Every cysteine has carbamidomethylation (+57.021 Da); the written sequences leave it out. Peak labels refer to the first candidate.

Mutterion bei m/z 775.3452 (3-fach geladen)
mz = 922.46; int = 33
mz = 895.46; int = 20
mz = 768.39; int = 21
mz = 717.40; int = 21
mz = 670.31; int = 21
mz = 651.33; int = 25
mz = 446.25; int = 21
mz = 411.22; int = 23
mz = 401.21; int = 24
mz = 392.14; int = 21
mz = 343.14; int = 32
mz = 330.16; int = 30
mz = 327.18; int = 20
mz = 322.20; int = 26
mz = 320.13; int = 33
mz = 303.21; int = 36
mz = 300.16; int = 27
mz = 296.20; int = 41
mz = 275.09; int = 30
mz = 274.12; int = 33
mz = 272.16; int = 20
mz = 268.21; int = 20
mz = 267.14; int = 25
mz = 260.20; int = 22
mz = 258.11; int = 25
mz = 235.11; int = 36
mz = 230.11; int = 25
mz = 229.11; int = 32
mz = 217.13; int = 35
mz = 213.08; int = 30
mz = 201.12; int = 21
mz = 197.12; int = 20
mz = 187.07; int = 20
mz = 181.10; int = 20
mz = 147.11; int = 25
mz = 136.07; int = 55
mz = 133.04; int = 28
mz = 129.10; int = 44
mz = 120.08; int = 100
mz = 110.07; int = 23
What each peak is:
  147.11 y(1) +K
  260.20 y(2) +I
  651.33 y(5) +DFE
  922.46 y(8) +GDV
  274.12 b(2) +IC
  129.10 y(1)-H2O
  120.08 Imm-F
  133.04 Imm-C(cam)
Shortlist:
#1 ICGPFFVCNCFGDVDFEIK	probable, 90%
Calculated mass: 2323.0112 Da; Intensity explained: 27%; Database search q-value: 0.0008

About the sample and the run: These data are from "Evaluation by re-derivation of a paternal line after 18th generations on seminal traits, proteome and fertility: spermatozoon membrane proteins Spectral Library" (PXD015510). The specimen is from Oryctolagus cuniculus cuniculus. Digestion: trypsin. Acquisition instrument: TripleTOF 5600.